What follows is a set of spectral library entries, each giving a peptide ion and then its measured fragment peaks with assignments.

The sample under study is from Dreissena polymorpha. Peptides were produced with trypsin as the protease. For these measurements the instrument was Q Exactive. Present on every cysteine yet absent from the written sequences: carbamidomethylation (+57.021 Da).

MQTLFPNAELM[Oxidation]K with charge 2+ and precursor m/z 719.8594
101.071 / 14 (immonium Q), 102.055 / 13 (immonium E), 104.053 / 71 (immonium M), 110.072 / 52, 120.081 / 82 (immonium F), 127.087 / 29,
129.066 / 24, 129.102 / 100 (y1-H2O), 130.086 / 19 (y1-NH3), 132.080 / 13, 136.075 / 57, 141.102 / 19,
147.113 / 37 (y1), 149.074 / 44, 159.091 / 32, 169.097 / 26, 169.133 / 18, 173.128 / 13,
175.119 / 41, 185.165 / 15, 187.144 / 44, 197.128 / 21, 201.087 / 15, 201.123 / 18,
204.134 / 16, 212.103 / 19, 215.139 / 34, 216.097 / 14, 226.118 / 14, 235.117 / 16,
243.081 / 23 (b2-NH3), 260.106 / 78 (b2), 260.138 / 19, 269.124 / 15, 283.140 / 13 (int(PNA)), 294.148 / 17 (y2),
311.170 / 12, 343.143 / 51 (b3-H2O), 361.154 / 48 (b3), 407.235 / 20 (y3), 412.181 / 23 (int(PNAE)), 423.223 / 27,
525.266 / 15 (int(PNAEL)), 552.262 / 16, 607.310 / 13 (y5), 623.304 / 25, 672.333 / 13, 736.390 / 30,
754.412 / 81 (y7-CH4SO), 803.351 / 21, 804.363 / 23, 818.408 / 90 (y7), 867.427 / 33, 901.476 / 37 (y8-CH4SO),
915.491 / 15, 916.440 / 16, 917.438 / 22, 938.463 / 49, 965.480 / 33 (y8), 1062.552 / 20,
1078.557 / 14 (y9), 1115.597 / 19, 1179.598 / 14 (y10), 1191.612 / 14
ID confidence: 0.99

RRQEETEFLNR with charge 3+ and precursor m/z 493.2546
102.055 / 16 (immonium E), 110.072 / 27, 115.087 / 25, 120.081 / 24 (immonium F), 127.086 / 11, 129.102 / 100,
130.086 / 16, 136.075 / 14, 143.082 / 40, 147.112 / 21, 155.081 / 5, 157.133 / 23,
169.097 / 15, 171.113 / 9, 175.119 / 45 (y1), 185.129 / 11, 199.107 / 13, 200.140 / 12,
214.119 / 42, 214.370 / 8, 221.104 / 30, 227.102 / 15, 247.128 / 12, 249.098 / 66,
267.108 / 36, 299.206 / 10, 327.201 / 5, 336.180 / 5, 345.158 / 10, 360.165 / 5,
362.183 / 20, 375.223 / 14, 380.191 / 15, 402.245 / 5 (y3), 408.708 / 9, 417.717 / 9,
422.268 / 12, 428.720 / 14, 465.229 / 20 (b7++), 473.252 / 15, 484.231 / 10, 487.579 / 17 (p-NH3+++),
513.303 / 6, 522.213 / 9, 524.763 / 5, 538.759 / 10 (b8++), 549.315 / 22 (y4), 553.287 / 8 (b4-NH3),
586.341 / 13, 588.372 / 28, 589.292 / 52, 593.250 / 5, 606.290 / 12, 611.262 / 9,
652.321 / 9 (b10++), 659.409 / 61, 678.355 / 11 (y5), 688.365 / 16, 719.374 / 13, 725.312 / 9,
772.490 / 25, 779.406 / 10 (y6), 843.528 / 19, 872.414 / 17
ID confidence: 0.99

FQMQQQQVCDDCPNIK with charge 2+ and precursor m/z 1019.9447
147.113 / 6 (y1), 149.075 / 5, 165.103 / 27, 175.119 / 5, 204.087 / 16, 212.103 / 12 (int(PN)),
214.338 / 10, 239.114 / 6, 240.097 / 11, 257.125 / 19 (int(QQ)), 259.108 / 16 (b2-NH3), 260.107 / 18 (int(QM)),
276.134 / 100 (b2), 276.167 / 5, 325.188 / 5 (int(PNI)), 368.156 / 17, 371.139 / 6, 372.139 / 6,
385.183 / 5 (int(QQQ)), 388.165 / 15 (int(QMQ)), 407.177 / 17 (b3), 424.201 / 4, 454.266 / 4 (y4-NH3), 471.292 / 61 (y4),
496.216 / 6, 499.198 / 6, 516.224 / 4 (int(QMQQ)), 535.237 / 6 (b4), 551.125 / 11 (int(CDDC)), 595.288 / 4,
609.358 / 16, 609.868 / 6, 614.299 / 5 (y5-NH3), 631.325 / 50 (y5), 645.287 / 5 (b5-H2O), 646.273 / 4 (b5-NH3),
663.296 / 12 (b5), 746.354 / 27 (y6), 774.314 / 4 (b6-NH3), 791.342 / 5 (b6), 808.368 / 4, 861.390 / 11 (y7),
902.382 / 4 (b7-NH3), 955.439 / 22, 1004.379 / 5 (y8-NH3), 1010.454 / 4, 1039.522 / 16, 1066.527 / 6,
1067.501 / 4, 1120.477 / 49 (y9), 1230.532 / 6 (y10-H2O), 1231.520 / 24 (y10-NH3), 1248.540 / 18 (y10), 1304.623 / 4,
1358.571 / 11 (y11-H2O), 1359.566 / 33 (y11-NH3), 1376.597 / 20 (y11), 1487.625 / 19 (y12-NH3), 1488.609 / 5, 1504.645 / 13 (y12),
1615.679 / 6 (y13-NH3), 1616.707 / 5, 1746.749 / 4 (y14-NH3), 1763.758 / 6 (y14)
ID confidence: 0.99